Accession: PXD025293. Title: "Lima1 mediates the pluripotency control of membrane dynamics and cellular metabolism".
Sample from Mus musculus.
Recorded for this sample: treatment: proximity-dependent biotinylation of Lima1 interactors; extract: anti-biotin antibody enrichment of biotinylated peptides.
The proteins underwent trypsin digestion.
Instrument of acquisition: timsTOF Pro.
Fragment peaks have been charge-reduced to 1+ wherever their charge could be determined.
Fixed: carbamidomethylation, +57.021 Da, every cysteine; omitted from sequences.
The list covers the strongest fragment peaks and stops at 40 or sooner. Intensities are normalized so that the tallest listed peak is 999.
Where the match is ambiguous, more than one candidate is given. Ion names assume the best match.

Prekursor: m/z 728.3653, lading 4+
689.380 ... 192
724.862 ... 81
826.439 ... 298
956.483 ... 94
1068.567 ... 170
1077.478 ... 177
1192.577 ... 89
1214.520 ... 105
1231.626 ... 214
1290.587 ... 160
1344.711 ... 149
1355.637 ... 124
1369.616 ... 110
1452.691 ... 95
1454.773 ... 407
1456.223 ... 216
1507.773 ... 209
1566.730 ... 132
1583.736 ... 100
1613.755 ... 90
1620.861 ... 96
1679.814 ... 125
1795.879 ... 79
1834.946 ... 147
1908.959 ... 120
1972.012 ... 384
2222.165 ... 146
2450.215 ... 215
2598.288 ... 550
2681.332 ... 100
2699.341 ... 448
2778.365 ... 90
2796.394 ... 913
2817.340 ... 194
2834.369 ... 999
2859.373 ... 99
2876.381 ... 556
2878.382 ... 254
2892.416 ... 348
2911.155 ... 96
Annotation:
689.380 → y6
826.439 → y7
1068.567 → y9
1231.626 → y10
1344.711 → y11
1507.773 → y12
1620.861 → y13
1834.946 → y15
1972.012 → y16
2222.165 → y18
2598.288 → y21
2699.341 → y22
2796.394 → y23
1290.587 → b11
1566.730 → b13
1679.814 → b14
2681.332 → y22-H2O
2778.365 → y23-H2O
First choice: NPTFNDHLHDVLYIYLEHTDNVLK
Assignment confidence: 99%
Modified residues: none | Molecular formula: C133H196N34O40 | Calculated mass: 2909.4348 Da | Precursor error: -0.9 ppm | Bonds covered: 13 of 23 | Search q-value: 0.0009 | Protein: Fanconi anemia group D2 protein homolog (Fancd2, Q80V62) | Location: 1173-1196 | Species: Mus musculus | Measured neutral mass: 2909.432 Da